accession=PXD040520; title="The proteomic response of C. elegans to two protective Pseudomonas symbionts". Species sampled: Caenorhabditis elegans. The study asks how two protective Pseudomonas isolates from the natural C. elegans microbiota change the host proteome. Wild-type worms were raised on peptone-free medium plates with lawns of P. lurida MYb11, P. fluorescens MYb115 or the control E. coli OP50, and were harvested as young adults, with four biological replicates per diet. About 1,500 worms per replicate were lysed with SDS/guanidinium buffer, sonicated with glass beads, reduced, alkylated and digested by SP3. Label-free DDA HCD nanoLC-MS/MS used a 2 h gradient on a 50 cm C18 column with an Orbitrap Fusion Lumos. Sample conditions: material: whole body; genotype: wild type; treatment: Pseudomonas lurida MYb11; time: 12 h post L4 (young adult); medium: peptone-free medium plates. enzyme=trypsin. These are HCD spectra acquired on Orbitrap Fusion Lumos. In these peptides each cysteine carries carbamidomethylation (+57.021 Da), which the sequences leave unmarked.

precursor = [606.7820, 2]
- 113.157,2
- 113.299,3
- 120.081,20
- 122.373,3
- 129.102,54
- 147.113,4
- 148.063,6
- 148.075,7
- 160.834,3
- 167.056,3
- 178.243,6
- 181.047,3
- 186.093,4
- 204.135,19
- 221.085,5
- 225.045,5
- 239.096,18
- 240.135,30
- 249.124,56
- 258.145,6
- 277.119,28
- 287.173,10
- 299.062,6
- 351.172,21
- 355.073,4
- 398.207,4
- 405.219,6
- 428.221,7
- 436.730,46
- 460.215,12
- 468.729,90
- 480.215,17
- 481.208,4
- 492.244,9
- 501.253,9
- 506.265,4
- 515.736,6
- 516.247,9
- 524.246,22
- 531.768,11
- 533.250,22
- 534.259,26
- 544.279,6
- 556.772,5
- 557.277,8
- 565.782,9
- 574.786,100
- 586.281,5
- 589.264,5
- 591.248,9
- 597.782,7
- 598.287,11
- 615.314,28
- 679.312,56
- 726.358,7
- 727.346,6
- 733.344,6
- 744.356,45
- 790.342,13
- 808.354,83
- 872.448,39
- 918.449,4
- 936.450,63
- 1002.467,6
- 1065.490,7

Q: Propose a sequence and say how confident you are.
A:
* FEKEAQEM[Oxidation]GK	99%

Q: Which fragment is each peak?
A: 147.113 y1, 204.135 y2, 351.172 y3, 480.215 y4, 679.312 y6, 808.354 y7, 936.450 y8, 468.729 y8++, 1065.490 y9, 533.250 y9++, 277.119 b2, 405.219 b3, 534.259 b4, 129.102 y1-H2O, 287.173 y3-CH4SO, 544.279 y5-CH4SO, 591.248 y5-NH3, 615.314 y6-CH4SO, 744.356 y7-CH4SO, 790.342 y7-H2O, 872.448 y8-CH4SO, 918.449 y8-H2O, 436.730 y8-CH4SO++, 460.215 y8-NH3++, 501.253 y9-CH4SO++, 524.246 y9-H2O++, 516.247 b4-H2O, 249.124 a2, 506.265 a4, 574.786 parent-CH4SO++, 597.782 parent-H2O++, 240.135 int EK-H2O, 258.145 int EK, 120.081 immonium F

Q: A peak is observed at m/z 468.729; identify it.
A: The signal at m/z 468.729 corresponds to y8++, namely the last 8 residues (KEAQEMGK), charge 2+.

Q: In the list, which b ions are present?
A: b2, b3 and b4.

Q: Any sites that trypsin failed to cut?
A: The enzyme failed to cut after K3, giving a count of 1.